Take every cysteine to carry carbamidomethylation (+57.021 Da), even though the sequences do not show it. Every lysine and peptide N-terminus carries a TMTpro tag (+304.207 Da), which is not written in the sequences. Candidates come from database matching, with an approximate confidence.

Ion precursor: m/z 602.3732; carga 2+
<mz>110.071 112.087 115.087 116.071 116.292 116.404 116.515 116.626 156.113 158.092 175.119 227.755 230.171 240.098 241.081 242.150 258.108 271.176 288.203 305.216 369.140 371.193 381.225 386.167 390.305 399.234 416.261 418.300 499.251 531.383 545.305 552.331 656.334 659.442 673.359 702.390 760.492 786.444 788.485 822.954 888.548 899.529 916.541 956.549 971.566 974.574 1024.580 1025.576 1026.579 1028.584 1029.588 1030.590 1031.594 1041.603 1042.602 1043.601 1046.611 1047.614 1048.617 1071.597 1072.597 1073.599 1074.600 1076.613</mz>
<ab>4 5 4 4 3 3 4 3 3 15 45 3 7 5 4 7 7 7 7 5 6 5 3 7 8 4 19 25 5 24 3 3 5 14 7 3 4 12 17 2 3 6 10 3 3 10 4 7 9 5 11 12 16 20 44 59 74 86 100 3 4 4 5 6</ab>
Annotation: 175.119: y1; 418.300: b1; 531.383: b2; 416.261: y3; 788.485: b4; 158.092: y1-NH3; 659.442: b3; 786.444: y6; 916.541: b5; 390.305: a1; 271.176: y2-NH3; 386.167: int. QEQ; 673.359: y5; 288.203: y2; 112.087: immonium R-NH3; 371.193: int. LQE; 499.251: int. LQEQ; 305.216: whole tag; 656.334: y5-NH3; 399.234: y3-NH3; 760.492: a4; 545.305: y4; 888.548: a5
Assignment: LLQEQLR
Certainty: 0.60
Other contenders: LIQEQLR (0.35)
These differ only by I and L, which have the same mass.
Observed mass: 1202.732 Da

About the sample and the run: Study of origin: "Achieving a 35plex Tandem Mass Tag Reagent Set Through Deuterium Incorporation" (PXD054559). Sample source (organism): Homo sapiens. Conditions of this sample: material: cells. Digestion enzyme: trypsin. These are HCD spectra.